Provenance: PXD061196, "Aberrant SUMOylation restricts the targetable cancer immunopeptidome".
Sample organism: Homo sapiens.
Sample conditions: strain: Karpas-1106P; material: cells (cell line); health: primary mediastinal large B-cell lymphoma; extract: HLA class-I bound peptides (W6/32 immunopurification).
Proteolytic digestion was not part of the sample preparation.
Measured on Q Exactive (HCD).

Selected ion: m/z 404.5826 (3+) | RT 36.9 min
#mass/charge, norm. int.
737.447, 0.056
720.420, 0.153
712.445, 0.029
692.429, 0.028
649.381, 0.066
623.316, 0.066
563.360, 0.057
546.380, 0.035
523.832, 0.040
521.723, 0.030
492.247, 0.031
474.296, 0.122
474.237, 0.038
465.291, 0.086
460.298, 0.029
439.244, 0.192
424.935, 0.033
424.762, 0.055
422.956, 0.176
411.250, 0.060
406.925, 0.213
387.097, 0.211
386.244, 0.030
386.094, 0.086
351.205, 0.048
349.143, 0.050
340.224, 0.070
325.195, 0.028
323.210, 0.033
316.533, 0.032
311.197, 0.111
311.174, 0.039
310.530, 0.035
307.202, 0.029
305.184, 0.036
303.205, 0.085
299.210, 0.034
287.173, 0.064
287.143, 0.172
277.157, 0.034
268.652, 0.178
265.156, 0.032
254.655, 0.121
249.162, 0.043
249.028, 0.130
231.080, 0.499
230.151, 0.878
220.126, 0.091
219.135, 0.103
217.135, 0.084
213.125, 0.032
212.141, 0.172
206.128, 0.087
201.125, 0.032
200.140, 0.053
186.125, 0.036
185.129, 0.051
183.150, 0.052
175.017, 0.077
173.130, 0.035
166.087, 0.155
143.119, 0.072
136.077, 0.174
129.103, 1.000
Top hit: PGRGAPLAKVVF (0.99)
Calculated mass: 1210.7186 Da
Error: +6.1 ppm
Matched intensity: 19%
Order taken from the database: P1-A5
Matched peaks: 439.244 -> b5, 268.652 -> b6 2+, 166.087 -> y1, 720.420 -> b8, 474.296 -> b10 2+, 220.126 -> b5 2+, 465.291 -> b10-H2O 2+, 649.381 -> b7, 411.250 -> a5, 563.360 -> y5, 424.762 -> b9 2+, 523.832 -> b11 2+, 265.156 -> y2, 692.429 -> a8, 325.195 -> b7 2+